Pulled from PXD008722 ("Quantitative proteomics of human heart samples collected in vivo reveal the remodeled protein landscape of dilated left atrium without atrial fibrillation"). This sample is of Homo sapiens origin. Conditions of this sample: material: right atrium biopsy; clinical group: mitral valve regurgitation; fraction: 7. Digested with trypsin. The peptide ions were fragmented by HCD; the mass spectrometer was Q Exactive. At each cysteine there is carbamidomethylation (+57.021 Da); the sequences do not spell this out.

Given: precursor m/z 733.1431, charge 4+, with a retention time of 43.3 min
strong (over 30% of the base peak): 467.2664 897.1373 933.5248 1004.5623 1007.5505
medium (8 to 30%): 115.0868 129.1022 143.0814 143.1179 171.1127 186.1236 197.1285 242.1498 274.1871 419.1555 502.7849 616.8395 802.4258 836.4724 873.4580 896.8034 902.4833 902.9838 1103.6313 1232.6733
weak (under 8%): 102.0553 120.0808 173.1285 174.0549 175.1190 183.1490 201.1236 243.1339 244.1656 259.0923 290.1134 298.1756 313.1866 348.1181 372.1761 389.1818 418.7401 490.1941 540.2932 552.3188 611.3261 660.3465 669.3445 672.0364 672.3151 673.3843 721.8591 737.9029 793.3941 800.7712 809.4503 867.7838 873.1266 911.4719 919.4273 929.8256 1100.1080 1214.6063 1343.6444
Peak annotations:
y1	175.1190
y2	274.1871
y4	540.2932
y5	611.3261
y7	836.4724
y7++	418.7401
y8	933.5248
y8++	467.2664
y9	1004.5623
y9++	502.7849
y10	1103.6313
y10++	552.3188
y11	1232.6733
y11++	616.8395
y12++	673.3843
y13++	737.9029
y14++	802.4258
y16++	902.4833
y18++	1007.5505
y18+++	672.0364
y20++	1100.1080
y23+++	873.1266
y24+++	896.8034
y25+++	929.8256
b2	143.0814
b3	242.1498
b4	313.1866
a2	115.0868
AV-CO internal	143.1179
AV internal	171.1127
LS-CO internal	173.1285
GK internal	186.1236
LS internal	201.1236
IE internal	243.1339
EE internal	259.0923
AW[Dioxidation] internal	290.1134
PLS internal	298.1756
W[Dioxidation]E internal	348.1181
IEE internal	372.1761
VAW[Dioxidation] internal	389.1818
AW[Dioxidation]E internal	419.1555
AW[Dioxidation]EA internal	490.1941
PPKAHE internal	660.3465
PLSIEE internal	669.3445
imm(E)	102.0553
y23+++ 13C	873.4580
y24+++ 13C	897.1373
y16++ 13C	902.9838
Match: AAVAW[Dioxidation]EAGKPLSIEEIEVAPPKAHEVR (fairly confident)
Elemental formula: C131H209N35O41
Calculated mass: 2928.5345 Da
Mass error: +3.0 ppm
Neutral mass: 2928.543 Da
Order not fixed by the main ion series: W5-A7, G8-K9, P10-L11, S12-I13, P21-K22, H24-E25